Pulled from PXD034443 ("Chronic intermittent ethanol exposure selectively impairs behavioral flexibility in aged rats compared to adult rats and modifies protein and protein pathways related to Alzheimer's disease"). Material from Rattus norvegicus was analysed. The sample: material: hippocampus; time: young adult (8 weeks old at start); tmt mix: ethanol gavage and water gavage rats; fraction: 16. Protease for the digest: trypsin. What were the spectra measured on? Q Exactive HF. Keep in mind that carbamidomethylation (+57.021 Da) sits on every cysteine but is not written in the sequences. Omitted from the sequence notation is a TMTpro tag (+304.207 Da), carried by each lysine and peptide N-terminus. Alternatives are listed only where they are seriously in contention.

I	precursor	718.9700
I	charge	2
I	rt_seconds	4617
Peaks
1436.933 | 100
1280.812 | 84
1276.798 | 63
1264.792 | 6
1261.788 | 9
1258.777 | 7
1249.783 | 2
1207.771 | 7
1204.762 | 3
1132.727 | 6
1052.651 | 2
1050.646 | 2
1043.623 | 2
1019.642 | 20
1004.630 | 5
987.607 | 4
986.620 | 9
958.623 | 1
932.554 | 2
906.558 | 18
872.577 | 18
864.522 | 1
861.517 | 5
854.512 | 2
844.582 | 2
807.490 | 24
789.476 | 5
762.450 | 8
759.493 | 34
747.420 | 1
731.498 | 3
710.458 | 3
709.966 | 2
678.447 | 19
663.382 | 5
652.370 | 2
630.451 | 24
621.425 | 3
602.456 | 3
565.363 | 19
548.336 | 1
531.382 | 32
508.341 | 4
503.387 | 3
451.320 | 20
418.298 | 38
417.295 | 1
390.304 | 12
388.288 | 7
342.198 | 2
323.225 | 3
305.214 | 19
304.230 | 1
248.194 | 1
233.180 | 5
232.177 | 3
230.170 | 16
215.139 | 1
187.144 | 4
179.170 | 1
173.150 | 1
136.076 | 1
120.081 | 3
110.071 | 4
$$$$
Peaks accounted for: 451.320 (y_1), 565.363 (y_2), 678.447 (y_3), 807.490 (y_4), 906.558 (y_5), 1019.642 (y_6), 418.298 (b_1), 531.382 (b_2), 630.451 (b_3), 759.493 (b_4), 872.577 (b_5), 986.620 (b_6), 548.336 (y_2-NH3), 789.476 (y_4-H2O), 390.304 (a_1), 503.387 (a_2), 602.456 (a_3), 731.498 (a_4), 844.582 (a_5), 958.623 (a_6), 709.966 (prec-H2O++), 710.458 (prec-NH3++), 1436.933 (prec), 305.214 (intact tag)
Peptide: LLVELNK, probability 0.99
Modifications: only the fixed ones
Calculated monoisotopic mass: 1435.9259 Da
Precursor error: -0.3 ppm
Explained intensity: 60%
Bond coverage: 6 of 6
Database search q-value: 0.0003
Protein match: Phosphatidylinositol 3,4,5-trisphosphate-dependent Rac exchanger 1 protein (Prex1, A0A8I6GLR6)